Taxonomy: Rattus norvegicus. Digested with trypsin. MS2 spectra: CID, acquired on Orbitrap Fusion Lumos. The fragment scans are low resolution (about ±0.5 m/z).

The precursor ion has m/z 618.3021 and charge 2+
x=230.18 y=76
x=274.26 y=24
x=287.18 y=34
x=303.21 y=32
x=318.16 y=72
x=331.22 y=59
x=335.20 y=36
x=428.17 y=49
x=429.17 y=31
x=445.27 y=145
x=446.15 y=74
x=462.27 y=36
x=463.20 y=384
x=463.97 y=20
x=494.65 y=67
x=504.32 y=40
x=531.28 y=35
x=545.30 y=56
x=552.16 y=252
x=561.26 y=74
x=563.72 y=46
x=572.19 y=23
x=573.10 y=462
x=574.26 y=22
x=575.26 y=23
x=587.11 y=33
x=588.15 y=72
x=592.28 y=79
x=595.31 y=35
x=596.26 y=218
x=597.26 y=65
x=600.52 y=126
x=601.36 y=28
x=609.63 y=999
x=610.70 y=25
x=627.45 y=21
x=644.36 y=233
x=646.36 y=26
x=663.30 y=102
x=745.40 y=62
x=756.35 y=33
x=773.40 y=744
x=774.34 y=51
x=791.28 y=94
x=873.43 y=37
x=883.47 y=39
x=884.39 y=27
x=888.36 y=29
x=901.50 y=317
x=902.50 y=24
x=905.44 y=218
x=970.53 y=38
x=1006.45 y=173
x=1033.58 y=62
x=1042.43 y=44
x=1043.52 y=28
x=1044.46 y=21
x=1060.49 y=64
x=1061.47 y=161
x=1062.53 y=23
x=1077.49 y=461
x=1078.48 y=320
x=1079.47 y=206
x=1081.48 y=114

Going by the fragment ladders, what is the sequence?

The precursor is at m/z 618.3021, its charge is 2+, and its neutral mass is 1234.590 Da.

y fragments, read from the C-terminus, starting with one water and one proton (19.018):
y2 335.20: +316.18 = a gap (could be C(+57.02) + R, in either order)
y3 463.20: +128.00 = Q
y4 592.28: +129.08 = E
y5 663.30: +71.02 = A
y6 791.28: +127.98 = Q
y7 905.44: +114.16 = N
Delta (MH+ - last y): 330.16 = T with the terminal +229.16

In the b series, reading runs from the N-terminus and begins at a proton (1.007):
b1 331.22: +330.21 = T with the terminal +229.16
b2 445.27: +114.05 = N
b4 644.36: +199.09 = a gap (could be A + Q, in either order)
b5 773.40: +129.04 = E
b6 901.50: +128.10 = Q
b7 1061.47: +159.97 = C(+57.02)
From the last b ion to the whole peptide (MH+, less water): 156.12 = R

The matching sequence is (tmt)-TNQAEQC(cam)R, which has a calculated mass of 1234.593 Da.

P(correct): 99%
What each peak is: a1 at 303.21 | y2-17 at 318.16 | b1 at 331.22 | y2 at 335.20 | b2-17 at 428.17 | b2 at 445.27 | y3 at 463.20 | a3 at 545.30 | y4-17 at 575.26 | y4 at 592.28 | precursor-18(2+) at 609.63 | b4 at 644.36 | y5-17 at 646.36 | y5 at 663.30 | a5 at 745.40 | b5-17 at 756.35 | b5 at 773.40 | y6 at 791.28 | a6 at 873.43 | b6-18 at 883.47 | y7-17 at 888.36 | b6 at 901.50 | b6 iso1 at 902.50 | y7 at 905.44 | b7 at 1061.47 | b7 iso1 at 1062.53